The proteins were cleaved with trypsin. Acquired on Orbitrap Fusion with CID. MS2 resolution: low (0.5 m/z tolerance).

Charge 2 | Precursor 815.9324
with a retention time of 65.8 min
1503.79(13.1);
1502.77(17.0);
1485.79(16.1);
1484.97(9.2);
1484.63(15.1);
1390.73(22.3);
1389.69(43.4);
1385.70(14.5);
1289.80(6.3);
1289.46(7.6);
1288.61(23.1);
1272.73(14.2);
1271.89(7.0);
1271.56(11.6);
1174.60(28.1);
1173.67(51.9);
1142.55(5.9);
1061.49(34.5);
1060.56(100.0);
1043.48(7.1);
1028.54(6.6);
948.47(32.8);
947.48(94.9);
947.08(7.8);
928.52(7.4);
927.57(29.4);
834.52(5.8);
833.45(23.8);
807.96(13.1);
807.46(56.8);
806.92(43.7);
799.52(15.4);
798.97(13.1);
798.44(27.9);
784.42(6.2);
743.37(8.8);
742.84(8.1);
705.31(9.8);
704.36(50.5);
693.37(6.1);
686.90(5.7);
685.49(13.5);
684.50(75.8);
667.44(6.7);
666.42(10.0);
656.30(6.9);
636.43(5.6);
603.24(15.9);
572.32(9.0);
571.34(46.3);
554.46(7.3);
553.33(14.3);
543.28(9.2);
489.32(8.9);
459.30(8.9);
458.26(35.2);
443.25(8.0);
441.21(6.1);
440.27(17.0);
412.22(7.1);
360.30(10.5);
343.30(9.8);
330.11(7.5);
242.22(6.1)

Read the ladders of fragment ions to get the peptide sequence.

Precursor neutral mass is 1629.850 Da (m/z 815.9324, charge state 2+).

y-ion series, C-terminus onward, starting at 19.018 (water plus a proton):
y ion 360.30: +341.28 = a gap that this step does not resolve
y ion 489.32: +129.02 = E
y ion 603.24: +113.92 = N
y ion 704.36: +101.12 = T
y ion 833.45: +129.09 = E
y ion 947.48: +114.03 = N
y ion 1060.56: +113.08 = L/I
y ion 1173.67: +113.11 = L/I
y ion 1288.61: +114.94 = D
y ion 1389.69: +101.08 = T
y ion 1502.77: +113.08 = L/I
Interval from the last y ion to the full peptide (MH+): 128.09 = K/Q

b series, N-terminal residue first, counted from a proton (1.007):
b2 242.22: +241.21 = possibly K/Q + L/I (order not shown)
b3 343.30: +101.08 = T
b4 458.26: +114.96 = D
b5 571.34: +113.08 = L/I
b6 684.50: +113.16 = L/I
b7 798.44: +113.94 = N
b8 927.57: +129.13 = E
b9 1028.54: +100.97 = T
b10 1142.55: +114.01 = N
b11 1271.56: +129.01 = E
b12 1385.70: +114.14 = N
Going from the last b ion to the whole peptide (MH+ minus water): 227.15 = possibly A + R, or K/Q + V, or L/I + N (order not shown)

What the steps support is (K/Q)LTDLLNETNEN{227.15}; they leave the rest open. I and L are not distinguished.

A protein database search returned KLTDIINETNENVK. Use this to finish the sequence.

VK accounts for the 227.15 gap (calc. 227.163).
The whole peptide comes to 1629.857 Da, against 1629.850 measured.

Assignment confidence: 0.99
Peak assignments: 242.22 is b2; 343.30 is b3; 360.30 is y3; 440.27 is b4-H2O; 458.26 is b4; 459.30 is b4 M+1; 489.32 is y4; 543.28 is a5; 553.33 is b5-H2O; 571.34 is b5; 572.32 is b5 M+1; 603.24 is y5; 656.30 is a6; 666.42 is b6-H2O; 684.50 is b6; 685.49 is b6 M+1; 693.37 is b12++; 704.36 is y6; 705.31 is y6 M+1; 742.84 is b13++ or y13-H2O++; 798.44 is b7; 806.92 is prec-H2O++; 833.45 is y7; 834.52 is y7 M+1; 927.57 is b8; 928.52 is b8 M+1; 947.48 is y8; 948.47 is y8 M+1; 1028.54 is b9; 1043.48 is y9-NH3; 1060.56 is y9; 1061.49 is y9 M+1; 1142.55 is b10; 1173.67 is y10; 1174.60 is y10 M+1; 1271.56 is b11; 1288.61 is y11; 1289.46 is y11 M+1; 1385.70 is b12; 1389.69 is y12; 1390.73 is y12 M+1; 1485.79 is y13-NH3; 1502.77 is y13; 1503.79 is y13 M+1